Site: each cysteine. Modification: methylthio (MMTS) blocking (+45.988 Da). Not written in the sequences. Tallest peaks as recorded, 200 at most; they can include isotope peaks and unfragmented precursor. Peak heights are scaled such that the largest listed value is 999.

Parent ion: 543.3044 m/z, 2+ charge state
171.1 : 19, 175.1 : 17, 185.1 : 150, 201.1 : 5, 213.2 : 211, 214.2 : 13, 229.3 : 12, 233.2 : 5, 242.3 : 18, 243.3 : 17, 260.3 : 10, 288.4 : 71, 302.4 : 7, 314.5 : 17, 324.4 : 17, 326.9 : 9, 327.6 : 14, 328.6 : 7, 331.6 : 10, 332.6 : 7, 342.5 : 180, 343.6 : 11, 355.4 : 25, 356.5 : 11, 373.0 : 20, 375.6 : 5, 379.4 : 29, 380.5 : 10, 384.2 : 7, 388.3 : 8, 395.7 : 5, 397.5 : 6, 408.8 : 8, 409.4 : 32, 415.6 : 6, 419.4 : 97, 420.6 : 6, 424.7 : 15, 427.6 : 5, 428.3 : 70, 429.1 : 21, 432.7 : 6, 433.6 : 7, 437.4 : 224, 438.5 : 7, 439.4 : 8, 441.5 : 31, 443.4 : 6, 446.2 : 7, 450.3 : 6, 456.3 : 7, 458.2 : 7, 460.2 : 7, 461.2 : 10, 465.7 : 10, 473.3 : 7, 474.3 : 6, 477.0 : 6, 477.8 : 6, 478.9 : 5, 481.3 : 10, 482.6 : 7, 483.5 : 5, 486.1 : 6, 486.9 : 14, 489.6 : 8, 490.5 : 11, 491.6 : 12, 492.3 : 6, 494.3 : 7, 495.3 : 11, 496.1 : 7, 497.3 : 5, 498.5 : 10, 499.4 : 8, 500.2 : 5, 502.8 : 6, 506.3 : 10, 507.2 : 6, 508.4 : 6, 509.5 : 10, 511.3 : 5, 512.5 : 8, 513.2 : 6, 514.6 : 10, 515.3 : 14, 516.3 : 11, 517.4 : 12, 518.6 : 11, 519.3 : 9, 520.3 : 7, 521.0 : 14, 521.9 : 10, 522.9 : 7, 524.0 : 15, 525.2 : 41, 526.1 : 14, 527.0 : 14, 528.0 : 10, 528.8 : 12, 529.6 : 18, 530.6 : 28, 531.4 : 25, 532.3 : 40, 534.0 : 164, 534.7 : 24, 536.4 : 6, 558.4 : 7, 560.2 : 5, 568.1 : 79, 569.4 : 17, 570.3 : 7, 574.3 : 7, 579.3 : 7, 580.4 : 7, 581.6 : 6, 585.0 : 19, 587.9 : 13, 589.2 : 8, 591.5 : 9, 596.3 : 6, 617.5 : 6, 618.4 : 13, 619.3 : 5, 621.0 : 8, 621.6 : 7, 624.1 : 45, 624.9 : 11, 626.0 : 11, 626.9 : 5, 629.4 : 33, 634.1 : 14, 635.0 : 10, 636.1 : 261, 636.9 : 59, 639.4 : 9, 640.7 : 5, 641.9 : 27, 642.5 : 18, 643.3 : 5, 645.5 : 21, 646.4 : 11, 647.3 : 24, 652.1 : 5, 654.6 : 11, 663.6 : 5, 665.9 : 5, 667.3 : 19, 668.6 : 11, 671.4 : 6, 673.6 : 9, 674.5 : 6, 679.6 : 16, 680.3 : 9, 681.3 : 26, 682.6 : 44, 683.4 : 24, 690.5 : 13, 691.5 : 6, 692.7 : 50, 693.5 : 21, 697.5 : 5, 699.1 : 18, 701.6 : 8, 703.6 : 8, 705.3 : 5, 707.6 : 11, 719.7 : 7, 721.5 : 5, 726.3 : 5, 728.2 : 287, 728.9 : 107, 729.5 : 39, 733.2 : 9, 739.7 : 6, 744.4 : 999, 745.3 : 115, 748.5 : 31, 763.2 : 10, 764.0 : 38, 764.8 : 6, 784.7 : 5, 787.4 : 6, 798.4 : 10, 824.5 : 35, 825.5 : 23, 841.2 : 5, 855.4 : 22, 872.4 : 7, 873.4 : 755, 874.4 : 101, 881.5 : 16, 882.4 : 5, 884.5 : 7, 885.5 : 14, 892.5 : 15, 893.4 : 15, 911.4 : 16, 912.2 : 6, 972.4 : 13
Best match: LVEPDLMLR, confident, 99%
Modifications: none
Elemental formula: C48H84N12O14S
Error: -0.8 ppm
Cleavages seen: 6 of 8
Observed mass: 1084.594 Da
Residues the ladder does not order: L1-V2, L8-R9
Identified fragments:
288.4  y2
419.4  y3
532.3  y4
647.3  y5
744.4  y6
873.4  y7
437.4  y7^2+
213.2  b2
342.5  b3
629.4  y5-H2O
855.4  y7-H2O
185.1  a2
534.0  p-H2O^2+
420.6  y3 isotope
745.3  y6 isotope
874.4  y7 isotope

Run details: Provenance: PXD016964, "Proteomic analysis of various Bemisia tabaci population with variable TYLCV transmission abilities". Sample organism: Bemisia tabaci. The sample: material: whole adult insects; medium: cotton seedlings. Protease used: trypsin. MS/MS acquired on LTQ Orbitrap Velos. Fragment m/z values are accurate only to about 0.5.